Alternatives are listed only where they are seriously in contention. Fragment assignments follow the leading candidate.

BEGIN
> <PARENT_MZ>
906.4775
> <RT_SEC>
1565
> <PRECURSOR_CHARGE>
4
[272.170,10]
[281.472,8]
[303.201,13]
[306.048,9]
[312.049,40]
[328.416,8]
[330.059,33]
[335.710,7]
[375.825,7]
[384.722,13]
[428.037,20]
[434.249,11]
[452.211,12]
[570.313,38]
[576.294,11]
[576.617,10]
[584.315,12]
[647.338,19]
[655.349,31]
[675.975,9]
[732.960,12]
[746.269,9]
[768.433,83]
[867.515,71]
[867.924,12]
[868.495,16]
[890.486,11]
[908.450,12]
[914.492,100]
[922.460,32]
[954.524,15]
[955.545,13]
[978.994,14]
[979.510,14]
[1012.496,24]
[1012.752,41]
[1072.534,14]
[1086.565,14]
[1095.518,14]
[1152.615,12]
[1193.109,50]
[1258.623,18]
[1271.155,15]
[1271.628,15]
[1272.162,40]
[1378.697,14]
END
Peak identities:
914.49 y(10)
768.43 b(8)
867.52 b(9)
1193.11 y(24)^2+
570.31 b(12)^2+
922.46 y(19)^2+
655.35 b(7)
647.34 y(7)
1258.62 y(14)
1271.16 y(26)^2+
954.52 b(10)
978.99 y(20)^2+
1378.70 y(28)^2+
303.20 y(3)
384.72 b(8)^2+
584.32 b(6)
576.29 y(6)
890.49 b(18)^2+
434.25 b(9)^2+
Peptide call: ARAVADALVSQGVSQNVLGVDWKGESAPAVATGDGVK
How sure: 90%
Modifications: none
Molecular formula: C156H256N46O53
Precursor mass error: +1.6 ppm
Share of listed intensity explained: 57%
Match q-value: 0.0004
Protein match: Outer membrane protein (CCNA_03609, A0A0H3CCM9)
Residues: 352-388
Protein's organism: Caulobacter vibrioides
Precursor neutral mass: 3621.881 Da
Residues the ladder does not order: A1-D6, S14-V17, G19-K23, G24-A27, P28-V30, T32-D34, G35-K37

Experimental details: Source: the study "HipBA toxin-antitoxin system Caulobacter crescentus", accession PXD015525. The biological source of the sample is Caulobacter vibrioides NA1000. The study examines three hipBA toxin-antitoxin modules in Caulobacter crescentus and their role in antibiotic persistence and phosphorylation of aminoacyl-tRNA synthetases. These runs are an initial phosphoproteome of unstressed wild-type NA1000 in exponential growth, analysed as strong cation exchange fractions enriched for phosphopeptides. Experimental condition: strain: NA1000; material: cells; genotype: wild type; time: exponential phase; medium: PYE; extract: SCX fraction, IMAC phosphopeptide enrichment. The digesting enzyme was trypsin. Spectra from Q Exactive, fragmentation method HCD.